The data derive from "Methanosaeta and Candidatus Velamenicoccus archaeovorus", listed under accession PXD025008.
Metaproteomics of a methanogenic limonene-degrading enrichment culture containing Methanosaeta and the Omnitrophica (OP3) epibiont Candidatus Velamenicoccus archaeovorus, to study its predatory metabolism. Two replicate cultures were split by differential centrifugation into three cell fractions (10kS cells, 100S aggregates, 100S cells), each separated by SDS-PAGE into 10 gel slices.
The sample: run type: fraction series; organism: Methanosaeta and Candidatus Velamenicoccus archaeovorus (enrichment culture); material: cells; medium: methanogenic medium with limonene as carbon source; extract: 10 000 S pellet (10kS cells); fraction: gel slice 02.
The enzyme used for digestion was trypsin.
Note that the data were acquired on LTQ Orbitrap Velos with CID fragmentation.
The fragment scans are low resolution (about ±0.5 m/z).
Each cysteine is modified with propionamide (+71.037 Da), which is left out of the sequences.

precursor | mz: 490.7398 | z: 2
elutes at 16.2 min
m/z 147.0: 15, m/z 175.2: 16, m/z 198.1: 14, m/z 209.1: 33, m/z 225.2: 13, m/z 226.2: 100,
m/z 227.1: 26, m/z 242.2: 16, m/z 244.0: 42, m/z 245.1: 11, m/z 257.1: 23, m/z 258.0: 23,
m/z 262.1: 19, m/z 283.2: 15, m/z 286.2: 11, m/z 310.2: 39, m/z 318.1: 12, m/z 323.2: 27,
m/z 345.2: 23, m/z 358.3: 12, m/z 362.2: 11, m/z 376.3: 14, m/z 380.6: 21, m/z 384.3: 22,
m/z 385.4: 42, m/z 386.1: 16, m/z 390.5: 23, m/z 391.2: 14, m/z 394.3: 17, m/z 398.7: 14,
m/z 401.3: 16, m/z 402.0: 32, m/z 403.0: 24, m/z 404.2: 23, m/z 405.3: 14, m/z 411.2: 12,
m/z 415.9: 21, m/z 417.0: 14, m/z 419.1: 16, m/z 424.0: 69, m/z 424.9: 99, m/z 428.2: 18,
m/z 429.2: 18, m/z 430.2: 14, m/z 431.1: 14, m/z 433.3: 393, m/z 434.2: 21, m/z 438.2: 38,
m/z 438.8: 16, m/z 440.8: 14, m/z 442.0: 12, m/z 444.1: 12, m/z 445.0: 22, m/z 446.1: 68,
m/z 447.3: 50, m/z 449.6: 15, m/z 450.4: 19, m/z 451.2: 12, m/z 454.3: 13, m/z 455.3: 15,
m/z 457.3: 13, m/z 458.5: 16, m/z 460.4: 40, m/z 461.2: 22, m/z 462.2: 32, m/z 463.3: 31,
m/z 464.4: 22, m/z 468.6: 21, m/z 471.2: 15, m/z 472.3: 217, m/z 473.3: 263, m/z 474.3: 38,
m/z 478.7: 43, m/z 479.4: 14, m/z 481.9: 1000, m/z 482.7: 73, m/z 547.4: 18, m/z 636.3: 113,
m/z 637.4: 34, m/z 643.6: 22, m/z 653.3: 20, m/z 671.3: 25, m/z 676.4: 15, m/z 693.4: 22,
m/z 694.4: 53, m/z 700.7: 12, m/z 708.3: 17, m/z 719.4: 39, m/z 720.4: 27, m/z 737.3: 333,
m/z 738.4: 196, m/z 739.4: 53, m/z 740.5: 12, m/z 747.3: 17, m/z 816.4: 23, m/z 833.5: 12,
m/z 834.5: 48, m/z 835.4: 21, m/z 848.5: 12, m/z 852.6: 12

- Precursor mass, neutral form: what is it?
  Neutral mass: 979.465 Da; formula: (m/z − 1.00728) × 2.

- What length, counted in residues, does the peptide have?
  Residue count: 7.

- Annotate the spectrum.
  y2 = 310.2; y3 = 473.3; y4 = 636.3; y5 = 737.3; y6 2+ = 433.3; b2 = 244.0; b3 = 345.2; b5 = 671.3; b6 = 834.5; y5-H2O = 719.4; b2-H2O = 226.2; b6-H2O = 816.4; p-H2O 2+ = 481.9; y3 iso1 = 474.3; y4 iso1 = 637.4; y5 iso1 = 738.4; b6 iso1 = 835.4

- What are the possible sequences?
  DKTYYYK
Match probability: 0.99
Runners-up: -